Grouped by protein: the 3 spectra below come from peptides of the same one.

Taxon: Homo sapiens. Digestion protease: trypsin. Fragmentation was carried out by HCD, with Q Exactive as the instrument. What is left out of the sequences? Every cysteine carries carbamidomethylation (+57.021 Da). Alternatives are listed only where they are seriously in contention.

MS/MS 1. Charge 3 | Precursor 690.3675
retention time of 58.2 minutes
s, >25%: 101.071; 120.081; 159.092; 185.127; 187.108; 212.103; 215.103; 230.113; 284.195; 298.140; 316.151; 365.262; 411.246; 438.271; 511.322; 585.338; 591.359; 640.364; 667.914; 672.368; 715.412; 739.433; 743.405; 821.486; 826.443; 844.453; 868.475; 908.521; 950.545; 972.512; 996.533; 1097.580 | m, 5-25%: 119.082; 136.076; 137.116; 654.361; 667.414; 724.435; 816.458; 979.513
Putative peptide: R[Label:13C(6)15N(4)]TGLFSATQTQEVENLVR[Label:13C(6)15N(4)] (99%)
Peaks accounted for: 101.071 immonium Q; 120.081 immonium F; 185.127 y1; 212.103 internal TQ-H2O; 230.113 internal TQ; 284.195 y2; 438.271 b4; 511.322 y4; 585.338 b5; 640.364 y5; 654.361 b6-H2O; 672.368 b6; 715.412 a7; 739.433 y6; 743.405 b7; 816.458 a8; 826.443 b8-H2O; 844.453 b8; 868.475 y7; 972.512 b9; 979.513 y8-NH3; 996.533 y8; 1097.580 y9

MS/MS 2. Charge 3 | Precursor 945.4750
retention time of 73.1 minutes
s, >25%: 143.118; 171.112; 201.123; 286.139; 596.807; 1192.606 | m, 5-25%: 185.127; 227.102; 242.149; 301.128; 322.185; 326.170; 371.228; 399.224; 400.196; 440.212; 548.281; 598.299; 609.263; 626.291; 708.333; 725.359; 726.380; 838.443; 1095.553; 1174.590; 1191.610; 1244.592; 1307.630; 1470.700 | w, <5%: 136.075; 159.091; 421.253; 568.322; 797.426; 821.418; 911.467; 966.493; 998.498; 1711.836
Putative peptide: GIDIPEVNWVLQYDPPSNASAFVHR[Label:13C(6)15N(4)] (99%)
Peaks accounted for: 136.075 immonium Y; 143.118 a2; 159.091 immonium W; 171.112 b2; 185.127 y1; 227.102 internal PE; 242.149 internal LQ; 286.139 b3; 301.128 internal NW; 322.185 y2; 326.170 internal DIP; 371.228 a4; 399.224 b4; 400.196 internal VNW; 421.253 y3; 440.212 internal PEVN; 548.281 y10^2; 568.322 y4; 596.807 y11^2; 626.291 internal PEVNW; 725.359 internal PEVNWV; 797.426 y7; 911.467 y8; 998.498 y9; 1095.553 y10; 1174.590 y11-H2O; 1192.606 y11; 1307.630 y12; 1470.700 y13; 1711.836 y15

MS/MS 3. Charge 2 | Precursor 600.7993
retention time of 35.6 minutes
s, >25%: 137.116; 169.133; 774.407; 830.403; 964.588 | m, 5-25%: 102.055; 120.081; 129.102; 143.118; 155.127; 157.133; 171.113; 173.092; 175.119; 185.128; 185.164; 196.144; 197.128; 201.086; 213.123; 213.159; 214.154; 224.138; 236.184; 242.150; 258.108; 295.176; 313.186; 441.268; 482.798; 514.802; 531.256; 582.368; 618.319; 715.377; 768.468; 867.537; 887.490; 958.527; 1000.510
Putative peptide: AEGLDLASCVR[Label:13C(6)15N(4)] (99%)
Peaks accounted for: 102.055 immonium E; 173.092 a2; 185.128 y1; 201.086 b2; 258.108 b3; 531.256 y4; 715.377 y6; 830.403 y7; 1000.510 y9

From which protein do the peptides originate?
ATP-dependent RNA helicase DDX55 (DDX55, Q8NHQ9).

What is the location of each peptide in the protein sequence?
AEGLDLASCVR (153-163), RTGLFSATQTQEVENLVR (197-214), GIDIPEVNWVLQYDPPSNASAFVHR (331-355).

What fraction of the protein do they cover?
54 of 600 amino acid residues (9%).